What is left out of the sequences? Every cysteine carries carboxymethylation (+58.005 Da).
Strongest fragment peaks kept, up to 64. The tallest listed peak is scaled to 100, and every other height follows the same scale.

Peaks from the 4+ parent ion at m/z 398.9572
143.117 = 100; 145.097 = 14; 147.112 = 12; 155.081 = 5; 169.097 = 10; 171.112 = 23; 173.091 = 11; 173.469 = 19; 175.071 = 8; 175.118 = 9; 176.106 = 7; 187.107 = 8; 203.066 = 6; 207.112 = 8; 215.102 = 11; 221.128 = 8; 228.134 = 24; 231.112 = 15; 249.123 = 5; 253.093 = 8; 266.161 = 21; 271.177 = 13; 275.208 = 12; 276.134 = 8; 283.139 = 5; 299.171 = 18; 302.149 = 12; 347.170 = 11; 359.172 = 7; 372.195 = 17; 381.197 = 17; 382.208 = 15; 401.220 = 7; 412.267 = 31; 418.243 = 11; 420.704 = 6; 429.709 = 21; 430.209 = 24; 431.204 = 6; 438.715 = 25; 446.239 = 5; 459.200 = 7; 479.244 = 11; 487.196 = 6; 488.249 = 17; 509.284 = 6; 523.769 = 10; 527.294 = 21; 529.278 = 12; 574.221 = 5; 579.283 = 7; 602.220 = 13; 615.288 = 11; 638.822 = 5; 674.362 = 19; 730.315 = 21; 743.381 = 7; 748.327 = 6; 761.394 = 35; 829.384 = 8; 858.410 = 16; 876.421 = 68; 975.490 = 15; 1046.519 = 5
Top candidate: AVGAFTAVDSFDHKK
How sure: 99%
Mods: none; Formula: C72H109N19O22; Theoretical neutral mass: 1591.7995 Da; Precursor error: +0.1 ppm; Share of listed intensity explained: 76%; Bonds covered: 13 of 14; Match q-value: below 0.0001; Observed mass: 1591.800 Da
Labelled peaks: [(147.112, "y1"), (275.208, "y2"), (412.267, "y3"), (527.294, "y4"), (674.362, "y5"), (761.394, "y6"), (381.197, "y6 2+"), (876.421, "y7"), (438.715, "y7 2+"), (975.490, "y8"), (488.249, "y8 2+"), (1046.519, "y9"), (523.769, "y9 2+"), (171.112, "b2"), (228.134, "b3"), (299.171, "b4"), (446.239, "b5"), (509.284, "y4-H2O"), (743.381, "y6-H2O"), (372.195, "y6-H2O 2+"), (858.410, "y7-H2O"), (429.709, "y7-H2O 2+"), (479.244, "y8-H2O 2+"), (638.822, "y11-H2O 2+"), (529.278, "b6-H2O"), (143.117, "a2"), (271.177, "a4"), (418.243, "a5"), (145.097, "int. TA-CO"), (155.081, "int. TA-H2O"), (173.091, "int. TA"), (175.071, "int. DS-CO"), (187.107, "int. VD-CO"), (203.066, "int. DS"), (215.102, "int. VD"), (221.128, "int. FT-CO"), (231.112, "int. FT-H2O"), (249.123, "int. FT"), (253.093, "int. DH"), (266.161, "int. HK"), (276.134, "int. GAF"), (487.196, "int. SFDH")]

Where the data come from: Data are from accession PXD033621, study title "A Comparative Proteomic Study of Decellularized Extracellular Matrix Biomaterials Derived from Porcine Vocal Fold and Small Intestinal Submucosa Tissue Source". Sample from Sus scrofa. Sample details: material: vocal fold; treatment: native (not decellularized). The peptides result from digestion with trypsin. The mass spectrometer was Orbitrap Fusion.